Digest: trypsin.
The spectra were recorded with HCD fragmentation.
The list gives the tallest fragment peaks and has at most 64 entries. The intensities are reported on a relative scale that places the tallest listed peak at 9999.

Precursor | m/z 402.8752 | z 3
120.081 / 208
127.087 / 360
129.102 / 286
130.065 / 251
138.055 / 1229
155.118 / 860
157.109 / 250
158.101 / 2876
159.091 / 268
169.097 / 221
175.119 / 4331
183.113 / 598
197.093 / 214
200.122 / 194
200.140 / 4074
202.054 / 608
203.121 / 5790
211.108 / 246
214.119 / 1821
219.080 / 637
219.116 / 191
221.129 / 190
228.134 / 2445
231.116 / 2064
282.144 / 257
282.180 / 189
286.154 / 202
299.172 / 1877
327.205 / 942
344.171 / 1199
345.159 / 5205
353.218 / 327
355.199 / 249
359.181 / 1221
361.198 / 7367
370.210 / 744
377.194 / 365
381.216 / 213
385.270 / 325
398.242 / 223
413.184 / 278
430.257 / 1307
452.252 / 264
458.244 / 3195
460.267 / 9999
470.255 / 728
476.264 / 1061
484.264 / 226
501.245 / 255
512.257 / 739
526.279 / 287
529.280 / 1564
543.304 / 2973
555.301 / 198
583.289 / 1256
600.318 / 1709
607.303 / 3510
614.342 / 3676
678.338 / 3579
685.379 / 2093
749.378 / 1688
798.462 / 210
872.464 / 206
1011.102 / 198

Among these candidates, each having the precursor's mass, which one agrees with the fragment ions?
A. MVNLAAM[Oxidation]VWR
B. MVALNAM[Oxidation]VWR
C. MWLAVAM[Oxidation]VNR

Best fit: A

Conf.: very high
Ion assignments:
y3 460.267
y2 361.198
a2 203.121
b3 345.159
y1 175.119
NL-CO internal 200.140
y5-CH4SO 614.342
y5 678.338
y4 607.303
b4 458.244
y4-CH4SO 543.304
NL internal 228.134
y6-CH4SO 685.379
b2 231.116
NLA internal 299.172
VN internal 214.119
b6 600.318
y6 749.378
b5 529.280
b6-NH3 583.289
y2-NH3 344.171
VNL internal 327.205
NLAA internal 370.210
b5-NH3 512.257
AM[Oxidation] internal 219.080
W immonium 159.091
y1-H2O 157.109
VNLA internal 398.242
y7-CH4SO 798.462
VW internal 286.154